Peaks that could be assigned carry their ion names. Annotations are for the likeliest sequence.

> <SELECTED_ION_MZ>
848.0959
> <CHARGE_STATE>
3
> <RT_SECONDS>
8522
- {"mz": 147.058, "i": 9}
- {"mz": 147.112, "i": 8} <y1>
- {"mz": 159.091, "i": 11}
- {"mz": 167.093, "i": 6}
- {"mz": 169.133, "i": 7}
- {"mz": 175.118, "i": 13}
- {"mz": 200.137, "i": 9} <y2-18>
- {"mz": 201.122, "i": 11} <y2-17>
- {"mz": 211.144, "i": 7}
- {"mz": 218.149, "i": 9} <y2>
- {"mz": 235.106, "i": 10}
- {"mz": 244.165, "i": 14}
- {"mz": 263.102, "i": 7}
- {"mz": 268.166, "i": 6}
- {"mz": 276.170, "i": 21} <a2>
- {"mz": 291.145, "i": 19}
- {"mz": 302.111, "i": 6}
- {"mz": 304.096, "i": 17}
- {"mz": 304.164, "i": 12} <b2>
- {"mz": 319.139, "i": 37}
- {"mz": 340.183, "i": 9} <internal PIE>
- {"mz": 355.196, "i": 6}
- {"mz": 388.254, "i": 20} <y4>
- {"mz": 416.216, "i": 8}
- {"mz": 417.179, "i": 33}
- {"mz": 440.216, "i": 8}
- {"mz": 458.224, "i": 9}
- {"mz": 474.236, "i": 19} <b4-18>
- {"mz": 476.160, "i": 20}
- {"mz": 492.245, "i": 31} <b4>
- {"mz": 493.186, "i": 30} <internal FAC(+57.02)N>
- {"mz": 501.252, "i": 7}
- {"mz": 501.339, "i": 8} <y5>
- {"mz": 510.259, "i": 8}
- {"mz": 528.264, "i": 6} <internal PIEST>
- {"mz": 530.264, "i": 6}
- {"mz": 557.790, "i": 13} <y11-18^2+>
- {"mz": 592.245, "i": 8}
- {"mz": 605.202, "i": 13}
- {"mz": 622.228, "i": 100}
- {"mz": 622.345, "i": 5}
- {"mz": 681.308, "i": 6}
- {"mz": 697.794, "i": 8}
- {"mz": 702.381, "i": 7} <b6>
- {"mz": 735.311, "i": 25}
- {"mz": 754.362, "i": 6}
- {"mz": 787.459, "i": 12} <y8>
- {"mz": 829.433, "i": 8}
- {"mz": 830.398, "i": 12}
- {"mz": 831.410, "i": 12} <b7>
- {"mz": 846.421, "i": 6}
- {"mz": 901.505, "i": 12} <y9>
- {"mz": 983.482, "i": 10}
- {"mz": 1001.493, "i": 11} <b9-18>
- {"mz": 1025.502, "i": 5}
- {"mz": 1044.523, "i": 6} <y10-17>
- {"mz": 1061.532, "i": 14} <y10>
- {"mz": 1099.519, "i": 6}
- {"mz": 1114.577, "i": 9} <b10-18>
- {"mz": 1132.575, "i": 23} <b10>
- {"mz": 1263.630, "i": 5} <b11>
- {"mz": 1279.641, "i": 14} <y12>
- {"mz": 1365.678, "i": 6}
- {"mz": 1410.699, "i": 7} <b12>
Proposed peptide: (+57.02)-VFSTPIESTLMFAC(+57.02)NGTQIGLAK - 0.70
Measured neutral mass: 2541.266 Da

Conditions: Organism of origin: Arabidopsis thaliana. Purified TPLATE complex crosslinked with DSSO in solution, reduced, alkylated, Trypsin/LysC digested; nanoLC on 50 cm μPAC C18 column, Orbitrap Fusion Lumos data-dependent acquisition with stepped HCD. The enzyme used for digestion was trypsin.